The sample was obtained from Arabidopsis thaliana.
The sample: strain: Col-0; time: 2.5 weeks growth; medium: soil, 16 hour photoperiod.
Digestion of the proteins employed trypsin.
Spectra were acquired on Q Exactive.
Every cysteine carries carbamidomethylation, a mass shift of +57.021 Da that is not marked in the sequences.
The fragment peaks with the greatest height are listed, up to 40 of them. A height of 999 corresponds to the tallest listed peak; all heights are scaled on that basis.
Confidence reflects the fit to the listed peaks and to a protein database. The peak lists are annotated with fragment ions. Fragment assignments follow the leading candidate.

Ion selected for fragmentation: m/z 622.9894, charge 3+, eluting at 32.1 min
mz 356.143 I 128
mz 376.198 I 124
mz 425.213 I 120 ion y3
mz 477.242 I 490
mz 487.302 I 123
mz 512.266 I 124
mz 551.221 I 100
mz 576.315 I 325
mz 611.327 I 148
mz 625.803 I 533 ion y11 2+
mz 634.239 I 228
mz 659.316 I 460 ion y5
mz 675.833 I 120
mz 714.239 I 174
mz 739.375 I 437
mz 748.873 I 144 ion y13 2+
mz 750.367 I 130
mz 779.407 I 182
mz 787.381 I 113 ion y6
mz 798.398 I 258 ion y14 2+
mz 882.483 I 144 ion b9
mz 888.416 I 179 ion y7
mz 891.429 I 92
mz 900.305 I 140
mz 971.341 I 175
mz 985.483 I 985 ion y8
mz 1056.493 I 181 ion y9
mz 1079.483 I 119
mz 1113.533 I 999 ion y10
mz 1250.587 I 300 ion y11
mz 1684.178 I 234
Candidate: GTIVFVHGAPTQSFSYR - 99%
Chemical formula: C86H127N23O24 | Calculated monoisotopic mass: 1865.9424 Da | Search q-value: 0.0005 | Measured neutral mass: 1865.946 Da | Stretches of unproven order: G1-I3, F5-V6, S13-F14, S15-R17